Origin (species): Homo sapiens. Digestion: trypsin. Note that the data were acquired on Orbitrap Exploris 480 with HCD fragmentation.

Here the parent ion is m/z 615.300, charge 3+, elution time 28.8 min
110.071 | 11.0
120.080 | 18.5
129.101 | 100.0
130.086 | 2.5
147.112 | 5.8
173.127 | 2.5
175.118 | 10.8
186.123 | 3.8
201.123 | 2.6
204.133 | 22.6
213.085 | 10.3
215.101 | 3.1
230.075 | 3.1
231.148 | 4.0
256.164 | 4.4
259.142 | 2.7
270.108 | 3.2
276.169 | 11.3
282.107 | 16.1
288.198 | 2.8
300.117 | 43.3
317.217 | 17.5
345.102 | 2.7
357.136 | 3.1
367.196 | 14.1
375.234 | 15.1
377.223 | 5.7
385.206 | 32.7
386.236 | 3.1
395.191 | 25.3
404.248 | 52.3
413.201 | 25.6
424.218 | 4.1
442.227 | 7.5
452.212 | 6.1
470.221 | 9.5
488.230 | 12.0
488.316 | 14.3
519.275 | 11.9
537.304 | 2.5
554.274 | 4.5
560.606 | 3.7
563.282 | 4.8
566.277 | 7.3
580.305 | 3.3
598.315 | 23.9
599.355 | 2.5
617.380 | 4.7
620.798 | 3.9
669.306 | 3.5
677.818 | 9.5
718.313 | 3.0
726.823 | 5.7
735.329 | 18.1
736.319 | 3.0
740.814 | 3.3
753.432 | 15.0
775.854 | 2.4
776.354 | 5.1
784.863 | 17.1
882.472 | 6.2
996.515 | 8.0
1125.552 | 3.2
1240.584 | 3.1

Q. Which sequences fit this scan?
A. FKVDNDENEHQLSLR
Certainty: confident, 99%

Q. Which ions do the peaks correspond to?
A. 175.118 = y1 +R | 288.198 = y2 +L | 488.316 = y4 +LS | 753.432 = y6 +HQ | 377.223 = y6++ | 882.472 = y7 +E | 996.515 = y8 +N | 1125.552 = y9 +E | 563.282 = y9++ | 1240.584 = y10 +D | 620.798 = y10++ | 677.818 = y11++ +N | 784.863 = y13++ +VD | 566.277 = y14+++ +K | 276.169 = b2 +FK | 375.234 = b3 +V | 735.329 = b12++ | 554.274 = y9-H2O++ | 669.306 = y11-NH3++ | 775.854 = y13-H2O++ | 776.354 = y13-NH3++ | 259.142 = b2-NH3 | 726.823 = b12-NH3++ | 345.102 = DND internal | 110.071 = immonium H | 120.080 = immonium F